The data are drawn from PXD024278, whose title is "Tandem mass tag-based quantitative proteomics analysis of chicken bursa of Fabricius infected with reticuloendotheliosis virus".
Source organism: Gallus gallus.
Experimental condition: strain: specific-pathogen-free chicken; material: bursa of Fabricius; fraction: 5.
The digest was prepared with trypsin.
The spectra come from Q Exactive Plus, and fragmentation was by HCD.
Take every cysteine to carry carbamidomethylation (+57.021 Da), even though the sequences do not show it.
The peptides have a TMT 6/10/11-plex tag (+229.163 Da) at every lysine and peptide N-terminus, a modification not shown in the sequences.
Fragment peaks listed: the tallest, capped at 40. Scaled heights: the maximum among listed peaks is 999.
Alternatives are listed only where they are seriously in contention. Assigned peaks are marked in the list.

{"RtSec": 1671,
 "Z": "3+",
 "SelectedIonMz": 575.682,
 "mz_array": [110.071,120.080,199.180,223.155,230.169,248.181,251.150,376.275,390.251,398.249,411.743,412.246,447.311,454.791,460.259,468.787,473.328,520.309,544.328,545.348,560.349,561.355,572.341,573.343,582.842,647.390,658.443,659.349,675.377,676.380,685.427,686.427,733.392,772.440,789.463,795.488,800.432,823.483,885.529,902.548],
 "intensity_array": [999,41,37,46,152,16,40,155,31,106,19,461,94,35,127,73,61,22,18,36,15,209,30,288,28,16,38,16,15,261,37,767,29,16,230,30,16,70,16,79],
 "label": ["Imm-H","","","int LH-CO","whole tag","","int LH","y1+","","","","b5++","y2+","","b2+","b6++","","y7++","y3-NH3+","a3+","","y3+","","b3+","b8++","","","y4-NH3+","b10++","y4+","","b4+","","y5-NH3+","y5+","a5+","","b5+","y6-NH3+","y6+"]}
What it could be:
  TEILHLIDNAK [confident, 99%]
Chemical formula: C72[13C]8H135N17[15N]2O22; Monoisotopic mass: 1724.0238 Da; Intensity explained: 89%; Backbone bonds with an ion: 9 of 10; Source protein: CCM2 scaffolding protein (CCM2, A0A8V1AA01); Protein positions: 119-129; Species: Gallus gallus; Order not fixed by the main ion series: T1-E2